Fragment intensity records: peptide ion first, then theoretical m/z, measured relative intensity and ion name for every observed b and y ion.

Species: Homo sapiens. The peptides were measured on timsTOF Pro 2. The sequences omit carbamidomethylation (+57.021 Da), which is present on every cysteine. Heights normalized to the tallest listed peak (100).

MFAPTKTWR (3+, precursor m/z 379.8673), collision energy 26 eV
691.389 / 100 [y5]
462.246 / 91 [y3]
361.198 / 87 [y2]
788.441 / 84 [y6]
430.243 / 68 [y7++]
590.341 / 68 [y4]
394.724 / 14 [y6++]

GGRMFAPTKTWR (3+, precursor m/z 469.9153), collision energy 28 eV
462.246 / 100 [y3]
310.652 / 92 [b6++]
361.198 / 92 [y2]
549.260 / 91 [b5]
620.297 / 74 [b6]
647.348 / 74 [y10++]
590.341 / 71 [y4]
691.389 / 64 [y5]
788.441 / 60 [y6]
394.724 / 54 [y6++]
818.398 / 41 [b8]
402.192 / 40 [b4]
346.198 / 33 [y5++]
271.151 / 21 [b3]
1006.547 / 18 [y8]
717.350 / 17 [b7]

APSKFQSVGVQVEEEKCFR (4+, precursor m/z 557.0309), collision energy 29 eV
872.449 / 100 [b16++]
690.832 / 97 [y11++]
322.187 / 88 [y2]
531.293 / 83 [b5]
662.322 / 67 [y10++]
808.402 / 64 [b15++]
565.304 / 52 [b11++]
659.351 / 32 [b6]
739.356 / 30 [y5]

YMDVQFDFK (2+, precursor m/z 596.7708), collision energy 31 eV
556.277 / 100 [y4]
1029.471 / 91 [y8]
684.335 / 89 [y5]
294.181 / 59 [y2]
898.430 / 31 [y7]
410.138 / 14 [b3]

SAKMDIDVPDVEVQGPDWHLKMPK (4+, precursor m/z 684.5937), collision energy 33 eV
533.239 / 100 [b5]
860.418 / 80 [b8]
1151.603 / 72 [y9]
418.212 / 71 [b4]
782.901 / 67 [y13++]
761.350 / 62 [b7]
503.301 / 61 [y4]
375.206 / 59 [y3]
616.385 / 54 [y5]
1045.522 / 54 [y18++]
753.444 / 51 [y6]
889.948 / 49 [y15++]
244.166 / 46 [y2]
668.845 / 46 [y11++]
718.379 / 42 [y12++]
939.523 / 36 [y7]
381.179 / 34 [b7++]
1336.683 / 34 [y11]
832.435 / 32 [y14++]
604.816 / 31 [y10++]
1171.566 / 31 [b11]
1208.625 / 29 [y10]
1072.498 / 28 [b10]
576.305 / 14 [y9++]
1054.550 / 14 [y8]
646.323 / 13 [b6]
764.372 / 12 [b14++]
938.475 / 12 [y16++]

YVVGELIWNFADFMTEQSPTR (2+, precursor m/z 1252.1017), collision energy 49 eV
588.310 / 100 [y5]
960.519 / 97 [b8]
1096.509 / 97 [y9]
1543.685 / 72 [y13]
774.440 / 68 [b7]
373.219 / 64 [y3]
1211.536 / 56 [y10]
1282.573 / 39 [y11]
949.441 / 36 [y8]
1292.667 / 33 [b11]
661.356 / 31 [b6]
548.271 / 29 [b5]
460.251 / 15 [y4]
818.400 / 14 [y7]
1429.642 / 14 [y12]

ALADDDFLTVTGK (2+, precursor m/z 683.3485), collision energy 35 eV
1181.568 / 100 [y11]
880.477 / 79 [y8]
305.182 / 77 [y3]
995.504 / 77 [y9]
1110.531 / 74 [y10]
861.399 / 47 [b8]
765.451 / 42 [y7]
618.382 / 37 [y6]
404.250 / 35 [y4]
505.298 / 35 [y5]
486.219 / 18 [b5]

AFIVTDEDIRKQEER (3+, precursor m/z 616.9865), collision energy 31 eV
709.847 / 100 [y11++]
479.775 / 62 [y7++]
815.923 / 57 [y13++]
759.381 / 49 [y12++]
659.323 / 28 [y10++]
537.289 / 26 [y8++]
304.162 / 26 [y2]
219.113 / 22 [b2]
601.810 / 17 [y9++]
332.197 / 14 [b3]
689.358 / 11 [y5]
431.265 / 10 [b4]
561.263 / 6 [y4]
580.801 / 5 [b10++]

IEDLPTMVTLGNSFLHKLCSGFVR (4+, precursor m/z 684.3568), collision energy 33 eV
669.345 / 100 [b6]
918.483 / 82 [y16++]
358.161 / 81 [b3]
552.293 / 64 [y9++]
1033.537 / 58 [y18++]
1103.578 / 52 [y9]
811.417 / 49 [y14++]
725.885 / 47 [y12++]
243.134 / 42 [b2]
483.763 / 31 [y8++]
1084.061 / 31 [y19++]
1085.555 / 28 [b19++]
568.298 / 27 [b5]
838.424 / 27 [y7]
725.340 / 26 [y6]
867.959 / 26 [y15++]
899.454 / 25 [b8]
1216.662 / 22 [y10]
565.309 / 12 [y5]
608.835 / 12 [y10++]
800.386 / 12 [b7]
968.017 / 12 [y17++]
1132.588 / 12 [y20++]
471.245 / 11 [b4]
782.906 / 11 [y13++]

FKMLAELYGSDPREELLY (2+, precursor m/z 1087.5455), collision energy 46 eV
407.211 / 100 [b3]
1255.603 / 94 [b11]
1454.716 / 80 [y12]
919.488 / 67 [y7]
1121.547 / 54 [y9]
833.459 / 46 [b7]
996.522 / 39 [b8]
1583.759 / 39 [y13]
1178.569 / 26 [y10]
1341.632 / 20 [y11]
720.375 / 19 [b6]
1654.796 / 19 [y14]